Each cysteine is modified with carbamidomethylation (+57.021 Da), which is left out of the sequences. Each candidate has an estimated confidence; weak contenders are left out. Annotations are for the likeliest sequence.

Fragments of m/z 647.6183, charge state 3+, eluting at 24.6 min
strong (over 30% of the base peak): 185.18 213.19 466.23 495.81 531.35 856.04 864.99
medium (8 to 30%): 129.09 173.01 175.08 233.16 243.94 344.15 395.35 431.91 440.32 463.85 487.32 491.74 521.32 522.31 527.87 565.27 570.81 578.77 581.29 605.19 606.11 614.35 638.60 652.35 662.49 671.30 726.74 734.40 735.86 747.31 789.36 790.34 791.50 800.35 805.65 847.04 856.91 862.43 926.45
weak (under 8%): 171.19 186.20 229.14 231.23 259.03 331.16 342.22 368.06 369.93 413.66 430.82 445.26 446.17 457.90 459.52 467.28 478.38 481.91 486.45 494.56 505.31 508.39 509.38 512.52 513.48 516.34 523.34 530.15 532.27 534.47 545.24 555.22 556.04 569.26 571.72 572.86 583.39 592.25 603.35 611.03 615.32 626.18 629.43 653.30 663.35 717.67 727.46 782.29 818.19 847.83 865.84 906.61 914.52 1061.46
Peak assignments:
  175.08 y1 +R
  466.23 y4 +SFG
  581.29 y5 +D
  652.35 y6 +A
  789.36 y7 +H
  395.35 y7 2+
  926.45 y8 +H
  463.85 y8 2+
  521.32 y9 2+ +D
  578.77 y10 2+ +D
  614.35 y11 2+ +A
  671.30 y12 2+ +N
  735.86 y13 2+ +E
  800.35 y14 2+ +E
  864.99 y15 2+ +E
  914.52 y16 2+ +V
  213.19 b2 +LV
  342.22 b3 +E
  662.49 y12-H2O 2+
  791.50 y14-H2O 2+
  185.18 a2
  467.28 y4 isotope
  653.30 y6 isotope
  790.34 y7 isotope
Matches: {"LVEEENADDHHADSFGR": "99%"}
Mods: none | Chemical formula: C80H117N25O32 | Calculated monoisotopic mass: 1939.8296 Da | Mass error: +1.8 ppm | Share of listed intensity explained: 42% | Cleavages seen: 14 of 16 | Order taken from the database: S14-G16

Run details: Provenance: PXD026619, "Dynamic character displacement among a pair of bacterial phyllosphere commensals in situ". Species in the dataset: Rhizobium sp. Leaf68 and Sphingomonas sp. Leaf257. For digestion, trypsin was used. Instrument: Orbitrap Fusion (fragmentation by HCD). Low-resolution MS/MS; allow 0.5 m/z on fragment masses.